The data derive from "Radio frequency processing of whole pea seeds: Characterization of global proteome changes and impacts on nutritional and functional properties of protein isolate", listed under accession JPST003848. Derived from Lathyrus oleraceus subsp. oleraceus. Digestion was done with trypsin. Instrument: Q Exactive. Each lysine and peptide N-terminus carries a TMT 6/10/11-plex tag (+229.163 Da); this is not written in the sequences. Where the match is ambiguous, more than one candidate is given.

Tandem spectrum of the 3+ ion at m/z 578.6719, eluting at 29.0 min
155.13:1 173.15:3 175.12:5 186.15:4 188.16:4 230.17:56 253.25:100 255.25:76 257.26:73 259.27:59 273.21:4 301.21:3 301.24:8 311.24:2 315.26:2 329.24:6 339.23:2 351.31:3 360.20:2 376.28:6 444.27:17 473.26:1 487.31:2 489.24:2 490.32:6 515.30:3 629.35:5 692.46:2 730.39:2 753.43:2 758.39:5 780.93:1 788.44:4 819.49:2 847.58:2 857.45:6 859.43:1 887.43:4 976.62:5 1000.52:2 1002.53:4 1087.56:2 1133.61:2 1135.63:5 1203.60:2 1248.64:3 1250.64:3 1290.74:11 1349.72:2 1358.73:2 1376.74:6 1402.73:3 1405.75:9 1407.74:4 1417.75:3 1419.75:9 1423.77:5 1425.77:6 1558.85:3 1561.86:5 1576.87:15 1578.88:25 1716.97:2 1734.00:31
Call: VDANEEKNK (90%)
PTMs: only the fixed ones | Precursor error: +0.6 ppm | Explained intensity: 26% | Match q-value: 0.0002 | Neutral mass: 1732.994 Da | Residues the ladder does not order: none
Fragment annotation:
intact tag: 230.17
a1+: 301.24
b1+: 329.24
y1+: 376.28
b2+: 444.27
a3+: 487.31
y2+: 490.32
b3+: 515.30
b4+: 629.35
a5+: 730.39
b5+: 758.39
y3+: 847.58
a6+: 859.43
b6+: 887.43
y4+: 976.62
y7+: 1290.74
b8+: 1358.73
precursor+: 1734.00